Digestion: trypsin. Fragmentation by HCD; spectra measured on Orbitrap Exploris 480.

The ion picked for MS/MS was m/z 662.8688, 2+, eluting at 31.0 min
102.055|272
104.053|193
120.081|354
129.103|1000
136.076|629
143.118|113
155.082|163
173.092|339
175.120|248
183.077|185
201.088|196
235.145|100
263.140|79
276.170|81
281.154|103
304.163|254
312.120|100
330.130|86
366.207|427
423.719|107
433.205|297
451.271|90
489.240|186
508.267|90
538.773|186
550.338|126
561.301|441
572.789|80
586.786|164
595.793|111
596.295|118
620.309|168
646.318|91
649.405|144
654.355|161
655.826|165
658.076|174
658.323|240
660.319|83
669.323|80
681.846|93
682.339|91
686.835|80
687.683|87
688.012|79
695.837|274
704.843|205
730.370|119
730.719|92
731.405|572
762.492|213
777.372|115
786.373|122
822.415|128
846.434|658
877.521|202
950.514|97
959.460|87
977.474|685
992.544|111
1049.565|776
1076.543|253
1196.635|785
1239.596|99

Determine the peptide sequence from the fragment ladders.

The precursor m/z of 662.8688 at charge 2+ translates to a neutral mass of 1323.723 Da.

y fragments, read from the C-terminus, starting with one water and one proton (19.018):
y1 175.120: +156.102 = R
y3 451.271: +276.151 = a gap (could be L/I + Y, in either order)
y4 550.338: +99.067 = V
y5 649.405: +99.067 = V
y6 762.492: +113.087 = L/I
y7 877.521: +115.029 = D
y8 992.544: +115.023 = D
y9 1049.565: +57.021 = G
y10 1196.635: +147.070 = F
Last y ion to MH+: 128.10 = K

From these steps alone: KFGDDLVV[276.151 Da]R. I and L are not distinguished.

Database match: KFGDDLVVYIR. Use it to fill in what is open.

276.151 Da is YI, whose residues add up to 276.147.
The peptide's calculated mass is 1323.719 Da.

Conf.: 0.99
Annotated peaks: 120.081 (immonium F) | 136.076 (immonium Y) | 175.120 (y1) | 276.170 (b2) | 451.271 (y3) | 550.338 (y4) | 649.405 (y5) | 654.355 (parent-17^2) | 658.323 (b6-18) | 762.492 (y6) | 877.521 (y7) | 992.544 (y8) | 1049.565 (y9) | 1196.635 (y10)